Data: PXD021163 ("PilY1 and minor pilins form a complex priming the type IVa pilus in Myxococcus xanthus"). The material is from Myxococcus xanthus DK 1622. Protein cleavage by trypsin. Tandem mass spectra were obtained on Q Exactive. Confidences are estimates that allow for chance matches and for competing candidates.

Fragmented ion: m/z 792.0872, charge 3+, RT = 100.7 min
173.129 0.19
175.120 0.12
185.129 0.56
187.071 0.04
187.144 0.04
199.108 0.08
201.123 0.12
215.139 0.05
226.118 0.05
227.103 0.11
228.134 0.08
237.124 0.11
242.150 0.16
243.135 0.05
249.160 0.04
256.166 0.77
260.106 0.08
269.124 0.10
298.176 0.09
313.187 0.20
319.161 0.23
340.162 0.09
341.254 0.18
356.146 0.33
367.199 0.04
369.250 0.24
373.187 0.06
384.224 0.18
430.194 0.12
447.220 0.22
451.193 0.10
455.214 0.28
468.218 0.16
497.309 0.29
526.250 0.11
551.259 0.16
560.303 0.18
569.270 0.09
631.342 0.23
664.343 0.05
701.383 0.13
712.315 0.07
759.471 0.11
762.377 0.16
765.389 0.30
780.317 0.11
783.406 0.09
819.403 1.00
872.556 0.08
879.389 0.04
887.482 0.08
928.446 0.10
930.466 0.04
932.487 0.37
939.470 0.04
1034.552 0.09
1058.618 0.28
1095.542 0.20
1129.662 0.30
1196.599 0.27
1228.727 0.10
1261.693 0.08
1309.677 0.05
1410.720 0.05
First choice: ALALQPGNAQTLTYLGMALQGDK, probability 99%
Modified residues: none
Chemical formula: C104H172N28O33S
Error: +1.5 ppm
Intensity explained: 60%
Bond coverage: 15 of 22
Source protein: Tetratricopeptide repeat protein (MXAN_5499, Q1D131)
Residues: 130-152
Protein's organism: Myxococcus xanthus
Measured neutral mass: 2373.240 Da
Order taken from the database: A1-L2, P6-Q10, G21-K23
Assigned peaks:
173.129 0.19 ?
175.120 0.12 ?
185.129 0.56 b2
187.071 0.04 ?
187.144 0.04 internal TL-CO
199.108 0.08 ?
201.123 0.12 ?
215.139 0.05 internal TL
226.118 0.05 internal QP
227.103 0.11 ?
228.134 0.08 ?
237.124 0.11 ?
242.150 0.16 internal LQ
243.135 0.05 ?
249.160 0.04 ?
256.166 0.77 b3
260.106 0.08 internal GMA
269.124 0.10 internal PGN
298.176 0.09 ?
313.187 0.20 internal ALQ
319.161 0.23 y3
340.162 0.09 internal PGNA
341.254 0.18 a4
356.146 0.33 ?
367.199 0.04 ?
369.250 0.24 b4
373.187 0.06 internal LGMA
384.224 0.18 ?
430.194 0.12 y4-NH3
447.220 0.22 y4
451.193 0.10 ?
455.214 0.28 ?
468.218 0.16 internal PGNAQ
497.309 0.29 b5
526.250 0.11 ?
551.259 0.16 ?
560.303 0.18 y5
569.270 0.09 internal PGNAQT
631.342 0.23 y6
664.343 0.05 ?
701.383 0.13 ?
712.315 0.07 ?
759.471 0.11 ?
762.377 0.16 y7
765.389 0.30 ?
780.317 0.11 ?
783.406 0.09 ?
819.403 1.00 y8
872.556 0.08 ?
879.389 0.04 ?
887.482 0.08 ?
928.446 0.10 ?
930.466 0.04 y18-H2O^2+
932.487 0.37 y9
939.470 0.04 y18^2+
1034.552 0.09 ?
1058.618 0.28 ?
1095.542 0.20 y10
1129.662 0.30 ?
1196.599 0.27 y11
1228.727 0.10 ?
1261.693 0.08 b13-H2O
1309.677 0.05 y12
1410.720 0.05 y13